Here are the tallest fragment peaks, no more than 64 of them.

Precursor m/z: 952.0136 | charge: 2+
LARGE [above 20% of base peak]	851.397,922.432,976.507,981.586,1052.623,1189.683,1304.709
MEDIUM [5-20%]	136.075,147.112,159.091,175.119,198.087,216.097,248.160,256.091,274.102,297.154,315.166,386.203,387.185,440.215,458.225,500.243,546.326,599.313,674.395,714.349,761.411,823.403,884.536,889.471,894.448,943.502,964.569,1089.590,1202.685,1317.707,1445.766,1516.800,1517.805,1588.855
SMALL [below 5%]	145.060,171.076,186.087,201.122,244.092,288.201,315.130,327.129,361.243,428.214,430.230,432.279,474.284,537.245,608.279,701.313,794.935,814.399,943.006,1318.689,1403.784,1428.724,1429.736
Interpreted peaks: y8 981.586; y9 1052.623; b8 851.397; y10 1189.683; y11 1304.709; b9 922.432; b3-H2O 297.154; y1 175.119; b6 599.313; b2-H2O 198.087; b4 386.203; y13 1517.805; b2 216.097; b5 500.243; a8 823.403; precursor-NH3++ 943.502; y7 884.536; y5 674.395; y8-NH3 964.569; b3 315.166; y14 1588.855; b7 714.349; imm W 159.091; int AN 186.087; y14++ 794.935; y12 1403.784; precursor-H2O++ 943.006; b14 1429.736; y3 474.284; y2 288.201; int LS 201.122
Peptide: [Carbamidomethyl]-ASVANVDHAPPLSIWLR
Assignment confidence: 0.70
Other candidates: anything else 0.30

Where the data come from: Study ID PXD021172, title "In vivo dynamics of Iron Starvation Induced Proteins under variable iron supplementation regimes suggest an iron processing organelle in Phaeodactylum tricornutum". Organism: Phaeodactylum tricornutum. Conditions of this sample: material: cells. Digestion was done with trypsin. Measurements were performed with Q Exactive Plus as the instrument.